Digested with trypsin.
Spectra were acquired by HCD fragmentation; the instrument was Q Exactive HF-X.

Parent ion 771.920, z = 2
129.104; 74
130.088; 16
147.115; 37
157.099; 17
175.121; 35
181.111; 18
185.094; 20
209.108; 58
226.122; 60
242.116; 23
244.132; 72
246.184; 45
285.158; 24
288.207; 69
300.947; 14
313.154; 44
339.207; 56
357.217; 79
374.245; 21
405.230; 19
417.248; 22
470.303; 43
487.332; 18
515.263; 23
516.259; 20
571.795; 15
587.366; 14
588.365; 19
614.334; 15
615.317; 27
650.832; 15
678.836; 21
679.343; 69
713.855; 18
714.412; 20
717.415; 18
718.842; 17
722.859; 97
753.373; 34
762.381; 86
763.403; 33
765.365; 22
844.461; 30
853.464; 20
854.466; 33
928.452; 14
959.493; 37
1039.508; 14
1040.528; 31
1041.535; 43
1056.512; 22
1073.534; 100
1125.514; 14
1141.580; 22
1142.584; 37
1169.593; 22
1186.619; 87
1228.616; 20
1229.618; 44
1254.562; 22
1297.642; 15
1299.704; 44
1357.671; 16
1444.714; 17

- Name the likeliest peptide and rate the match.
  DKLLNDNDQLQVK
Assignment confidence: 99%

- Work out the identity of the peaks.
  y9 at 1073.534, y10 at 1186.619, b3 at 357.217, y1-18 at 129.104, b2 at 244.132, b2-18 at 226.122, b3-18 at 339.207, y2 at 246.184, y11 at 1299.704, b4 at 470.303, y1 at 147.115, y8 at 959.493, p-17^2+ at 763.403, y7 at 844.461, b9 at 1056.512, b10 at 1169.593, y3 at 374.245, y4 at 487.332, y1-17 at 130.088, b11 at 1297.642, b8 at 928.452

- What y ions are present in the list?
  y1, y2, y3, y4, y7, y8, y9, y10 and y11.

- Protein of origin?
  Cell division initiation protein DivIVA (C122C_1886, A0A9Q3XTJ8, Leuconostoc gasicomitatum), residues 45 to 57.

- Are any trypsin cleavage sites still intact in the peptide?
  1 found, after K2.

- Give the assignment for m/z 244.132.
  Identity of m/z 244.132: b2 - the first 2 residues (DK), charge 1+.